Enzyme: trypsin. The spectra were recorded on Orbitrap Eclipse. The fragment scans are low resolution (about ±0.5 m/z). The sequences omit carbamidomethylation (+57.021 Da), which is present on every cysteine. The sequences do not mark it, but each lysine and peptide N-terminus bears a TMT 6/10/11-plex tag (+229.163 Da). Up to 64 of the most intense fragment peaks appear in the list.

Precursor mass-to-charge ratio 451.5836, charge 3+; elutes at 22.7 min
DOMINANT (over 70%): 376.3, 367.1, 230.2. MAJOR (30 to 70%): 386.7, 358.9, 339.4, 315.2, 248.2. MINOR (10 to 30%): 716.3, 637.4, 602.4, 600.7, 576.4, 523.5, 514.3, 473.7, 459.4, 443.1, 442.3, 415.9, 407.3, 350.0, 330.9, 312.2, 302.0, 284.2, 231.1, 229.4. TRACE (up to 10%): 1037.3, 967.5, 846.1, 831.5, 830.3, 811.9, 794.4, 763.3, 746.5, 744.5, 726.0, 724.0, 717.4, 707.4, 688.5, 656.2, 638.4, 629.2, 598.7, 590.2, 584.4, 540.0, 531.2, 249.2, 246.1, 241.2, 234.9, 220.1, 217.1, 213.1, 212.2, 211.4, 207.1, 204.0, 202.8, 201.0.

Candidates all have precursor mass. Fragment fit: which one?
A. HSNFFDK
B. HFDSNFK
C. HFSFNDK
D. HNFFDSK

HFDSNFK, candidate B. Matching b and y ions: 5 for A, 12 for B, 4 for C and 3 for D.

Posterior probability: 0.99
Peak identities: {"y1": 376.3, "y2": 523.5, "y3": 637.4, "b1": 367.1, "b2": 514.3, "b3(2+)": 315.2, "b4": 716.3, "b4(2+)": 358.9, "b5": 830.3, "b5(2+)": 415.9, "y4-17": 707.4}